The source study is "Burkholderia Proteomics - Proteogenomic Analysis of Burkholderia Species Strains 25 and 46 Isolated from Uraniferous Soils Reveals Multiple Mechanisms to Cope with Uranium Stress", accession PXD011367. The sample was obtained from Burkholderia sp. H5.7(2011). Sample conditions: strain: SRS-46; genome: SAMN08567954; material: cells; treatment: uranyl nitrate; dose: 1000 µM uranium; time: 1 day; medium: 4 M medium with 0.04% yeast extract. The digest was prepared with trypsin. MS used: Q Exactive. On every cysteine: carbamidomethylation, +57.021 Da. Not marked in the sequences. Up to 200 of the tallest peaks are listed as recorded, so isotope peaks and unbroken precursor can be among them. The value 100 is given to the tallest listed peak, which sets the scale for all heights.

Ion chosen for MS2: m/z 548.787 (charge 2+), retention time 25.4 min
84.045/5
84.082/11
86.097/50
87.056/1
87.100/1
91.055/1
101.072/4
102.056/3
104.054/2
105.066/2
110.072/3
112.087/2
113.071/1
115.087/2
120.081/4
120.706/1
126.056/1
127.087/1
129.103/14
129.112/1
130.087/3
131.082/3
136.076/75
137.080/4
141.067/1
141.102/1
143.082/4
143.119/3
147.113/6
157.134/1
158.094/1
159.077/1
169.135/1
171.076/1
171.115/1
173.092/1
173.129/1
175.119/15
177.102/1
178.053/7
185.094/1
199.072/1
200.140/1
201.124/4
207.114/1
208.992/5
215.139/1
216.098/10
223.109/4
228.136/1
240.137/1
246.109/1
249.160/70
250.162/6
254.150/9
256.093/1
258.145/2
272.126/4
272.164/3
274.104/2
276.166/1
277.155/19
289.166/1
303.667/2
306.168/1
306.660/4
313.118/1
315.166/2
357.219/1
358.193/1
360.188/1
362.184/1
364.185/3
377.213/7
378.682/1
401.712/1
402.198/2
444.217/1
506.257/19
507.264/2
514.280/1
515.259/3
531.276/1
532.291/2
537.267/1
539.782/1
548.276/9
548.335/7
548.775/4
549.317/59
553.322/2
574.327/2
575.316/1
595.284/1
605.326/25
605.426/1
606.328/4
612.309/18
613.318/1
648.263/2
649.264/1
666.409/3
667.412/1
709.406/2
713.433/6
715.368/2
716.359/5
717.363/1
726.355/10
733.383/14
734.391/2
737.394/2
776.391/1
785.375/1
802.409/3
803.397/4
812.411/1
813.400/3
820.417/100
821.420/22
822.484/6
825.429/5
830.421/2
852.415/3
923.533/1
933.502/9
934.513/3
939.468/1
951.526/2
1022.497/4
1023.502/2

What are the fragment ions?
175.119 (y1 +R); 276.166 (y2 +T); 377.213 (y3 +T); 506.257 (y4 +E); 605.326 (y5 +V); 733.383 (y6 +Q); 820.417 (y7 +S); 933.502 (y8 +L); 277.155 (b2 +YL); 364.185 (b3 +S); 158.094 (y1-NH3); 360.188 (y3-NH3); 715.368 (y6-H2O); 716.359 (y6-NH3); 358.193 (y6-H2O^2+); 802.409 (y7-H2O); 401.712 (y7-H2O^2+); 402.198 (y7-NH3^2+); 803.397 (b7-H2O); 249.160 (a2); 539.782 (parent-H2O^2+); 173.129 (internal-LS-CO); 200.140 (internal-QV-CO); 201.124 (internal-LS); 216.098 (internal-SQ); 228.136 (internal-QV); 315.166 (internal-SQV); 84.045 (imm E-H2O); 86.097 (imm L/I); 101.072 (imm Q); 102.056 (imm E); 112.087 (imm R-NH3); 129.112 (imm R); 136.076 (imm Y); 87.100 (imm L/I isotope); 137.080 (imm Y isotope); 250.162 (a2 isotope); 507.264 (y4 isotope); 606.328 (y5 isotope); 717.363 (y6-NH3 isotope); 734.391 (y6 isotope); 821.420 (y7 isotope); 934.513 (y8 isotope)

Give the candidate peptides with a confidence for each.
YLSQVETTR - almost certain

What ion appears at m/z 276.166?
The signal at m/z 276.166 is annotated y2: the last 2 residues (TR), charge 1+.

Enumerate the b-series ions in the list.
b2 and b3.

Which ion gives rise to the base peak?
m/z 820.417 = y7; the last 7 residues (SQVETTR), charge 1+.

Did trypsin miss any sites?
No.